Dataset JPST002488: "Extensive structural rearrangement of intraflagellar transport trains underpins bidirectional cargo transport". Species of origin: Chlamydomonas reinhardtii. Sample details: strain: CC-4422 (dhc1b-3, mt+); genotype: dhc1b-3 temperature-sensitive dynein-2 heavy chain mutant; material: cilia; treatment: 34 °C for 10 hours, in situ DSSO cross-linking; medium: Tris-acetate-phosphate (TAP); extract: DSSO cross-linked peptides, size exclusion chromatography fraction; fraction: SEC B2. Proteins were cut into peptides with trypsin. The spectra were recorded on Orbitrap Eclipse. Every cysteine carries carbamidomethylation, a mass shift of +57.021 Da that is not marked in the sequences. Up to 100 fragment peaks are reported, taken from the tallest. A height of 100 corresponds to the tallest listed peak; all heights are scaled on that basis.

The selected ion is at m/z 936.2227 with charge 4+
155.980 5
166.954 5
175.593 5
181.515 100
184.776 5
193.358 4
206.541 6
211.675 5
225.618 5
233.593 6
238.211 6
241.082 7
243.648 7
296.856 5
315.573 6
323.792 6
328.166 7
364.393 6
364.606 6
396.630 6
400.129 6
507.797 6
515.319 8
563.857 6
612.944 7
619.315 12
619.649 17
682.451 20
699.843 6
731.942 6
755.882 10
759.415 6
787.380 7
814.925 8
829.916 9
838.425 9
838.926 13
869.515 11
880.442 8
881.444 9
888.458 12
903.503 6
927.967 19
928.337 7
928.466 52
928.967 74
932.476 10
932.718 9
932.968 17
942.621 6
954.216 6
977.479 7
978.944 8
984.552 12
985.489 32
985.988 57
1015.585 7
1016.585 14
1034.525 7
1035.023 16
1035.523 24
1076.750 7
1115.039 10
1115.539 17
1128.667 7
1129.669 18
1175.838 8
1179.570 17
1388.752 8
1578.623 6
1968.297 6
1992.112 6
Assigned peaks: b18-NH3++ isotope 1035.523; b6+ 682.451; y16++ 927.967; b18-NH3++ 1035.023; y9+ 984.552; y5+ 515.319; b10+ 1128.667; y18++ 1034.525; b9+ 1015.585
Best candidate: LLDKLVGEFLEEQCVNPTFICDHPQLMSPLAK
Confidence: 0.60
Other possibilities: none
Neutral mass: 3740.862 Da